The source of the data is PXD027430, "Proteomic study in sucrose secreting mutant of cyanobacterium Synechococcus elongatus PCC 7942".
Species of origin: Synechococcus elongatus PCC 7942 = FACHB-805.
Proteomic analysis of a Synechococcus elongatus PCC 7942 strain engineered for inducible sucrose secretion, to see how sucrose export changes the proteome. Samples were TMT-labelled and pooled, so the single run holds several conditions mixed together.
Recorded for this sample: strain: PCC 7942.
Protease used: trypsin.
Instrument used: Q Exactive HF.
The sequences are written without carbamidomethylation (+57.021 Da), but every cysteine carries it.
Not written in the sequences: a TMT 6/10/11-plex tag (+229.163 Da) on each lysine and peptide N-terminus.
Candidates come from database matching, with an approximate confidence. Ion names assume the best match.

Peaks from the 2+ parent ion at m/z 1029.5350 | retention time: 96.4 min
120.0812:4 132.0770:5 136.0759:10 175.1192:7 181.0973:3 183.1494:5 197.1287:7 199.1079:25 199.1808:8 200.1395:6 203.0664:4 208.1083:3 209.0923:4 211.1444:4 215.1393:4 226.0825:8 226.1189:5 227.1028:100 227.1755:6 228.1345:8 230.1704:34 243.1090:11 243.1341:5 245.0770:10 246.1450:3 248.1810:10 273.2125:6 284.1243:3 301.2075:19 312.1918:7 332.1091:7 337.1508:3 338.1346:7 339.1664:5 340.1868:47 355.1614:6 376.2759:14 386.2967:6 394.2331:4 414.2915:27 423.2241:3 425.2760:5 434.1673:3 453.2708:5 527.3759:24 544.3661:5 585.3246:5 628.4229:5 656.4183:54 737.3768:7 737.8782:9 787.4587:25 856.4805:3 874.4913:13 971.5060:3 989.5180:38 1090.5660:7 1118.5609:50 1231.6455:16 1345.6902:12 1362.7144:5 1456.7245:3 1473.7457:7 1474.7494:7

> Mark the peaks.
227.1028 (internal-PE), 656.4183 (b4), 1118.5609 (b8), 340.1868 (internal-PEI), 989.5180 (b7), 230.1704 (cleaved tag), 414.2915 (b2), 787.4587 (b5), 199.1079 (internal-PE-CO), 527.3759 (b3), 301.2075 (b1), 1231.6455 (b9), 874.4913 (b6), 1345.6902 (b10), 243.1090 (internal-NQ), 245.0770 (internal-DE), 199.1808 (internal-IL-CO), 228.1345 (y3-H2O), 1474.7494 (b11+i), 332.1091 (internal-SDE), 1090.5660 (a8), 1473.7457 (b11), 386.2967 (a2), 227.1755 (internal-IL), 273.2125 (a1), 355.1614 (internal-QPE), 453.2708 (internal-PEII), 226.1189 (internal-QP), 628.4229 (a4), 585.3246 (y6), 243.1341 (internal-LE), 209.0923 (internal-PE-H2O), 203.0664 (internal-SD), 215.1393 (internal-LE-CO), 971.5060 (b7-H2O), 1456.7245 (b11-NH3), 856.4805 (b6-H2O), 337.1508 (internal-QPE-H2O), 246.1450 (y3)

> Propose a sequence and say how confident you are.
#1 AILEMSDELNQPEIIGG (99%)

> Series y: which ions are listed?
y3 and y6.